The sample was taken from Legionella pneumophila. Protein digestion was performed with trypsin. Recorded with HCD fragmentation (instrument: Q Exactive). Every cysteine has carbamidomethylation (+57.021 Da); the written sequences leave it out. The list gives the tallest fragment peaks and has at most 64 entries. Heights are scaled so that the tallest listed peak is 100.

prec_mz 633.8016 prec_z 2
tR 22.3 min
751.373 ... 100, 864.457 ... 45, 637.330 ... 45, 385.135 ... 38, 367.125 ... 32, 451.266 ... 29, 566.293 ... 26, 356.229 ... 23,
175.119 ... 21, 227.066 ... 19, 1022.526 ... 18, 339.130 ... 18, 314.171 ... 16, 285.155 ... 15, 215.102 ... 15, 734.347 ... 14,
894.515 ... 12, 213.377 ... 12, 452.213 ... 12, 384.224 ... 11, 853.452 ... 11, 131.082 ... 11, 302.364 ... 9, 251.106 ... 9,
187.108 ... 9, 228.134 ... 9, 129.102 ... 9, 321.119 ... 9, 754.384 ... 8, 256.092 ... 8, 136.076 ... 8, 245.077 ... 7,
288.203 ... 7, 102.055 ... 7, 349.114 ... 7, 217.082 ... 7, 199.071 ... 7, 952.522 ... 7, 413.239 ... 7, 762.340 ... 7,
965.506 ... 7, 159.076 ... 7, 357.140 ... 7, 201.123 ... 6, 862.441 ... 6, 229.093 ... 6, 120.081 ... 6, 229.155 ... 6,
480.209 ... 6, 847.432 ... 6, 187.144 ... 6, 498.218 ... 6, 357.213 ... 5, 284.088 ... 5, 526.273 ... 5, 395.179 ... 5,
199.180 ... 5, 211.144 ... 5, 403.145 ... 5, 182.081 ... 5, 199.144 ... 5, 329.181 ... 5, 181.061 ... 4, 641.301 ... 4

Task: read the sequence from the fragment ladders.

From precursor m/z 633.8016 and charge 2+, the neutral mass comes to 1265.589 Da.

y series (read from the C-terminus; start 19.018, water plus a proton):
y1 175.119: +156.101 = R
y2 288.203: +113.084 = L/I
y3 451.266: +163.063 = Y
y4 566.293: +115.027 = D
y5 637.330: +71.037 = A
y6 751.373: +114.043 = N
y7 864.457: +113.084 = L/I
y8 965.506: +101.049 = T
y9 1022.526: +57.020 = G
Last y ion to whole peptide (MH+): 244.07 = tentatively D + E, or M(+15.99) + P, order unknown

Reading from the N-terminal end, the b series starts at a proton (1.007):
b2 245.077: +244.070 = tentatively D + E, or M(+15.99) + P, order unknown
b4 403.145: +158.068 = tentatively A + S, or G + T, order unknown

These steps get as far as <244.070>GTLNADYLR, leaving the gaps open. L is written for L/I.

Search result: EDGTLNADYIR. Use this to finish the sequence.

- ED: calculated 244.070, observed 244.070
Whole peptide: calculated 1265.589 Da, measured 1265.589.

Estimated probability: 0.99
Labelled peaks: 102.055 [a1]; 131.082 [internal GT-28]; 136.076 [Imm-Y]; 159.076 [internal GT]; 175.119 [y1]; 217.082 [a2]; 227.066 [b2-18]; 228.134 [internal LN]; 245.077 [b2]; 284.088 [b3-18]; 288.203 [y2]; 329.181 [internal TLN]; 385.135 [b4-18]; 403.145 [b4]; 451.266 [y3]; 498.218 [b5-18]; 566.293 [y4]; 637.330 [y5]; 734.347 [y6-17]; 751.373 [y6]; 847.432 [y7-17]; 864.457 [y7]; 965.506 [y8]; 1022.526 [y9]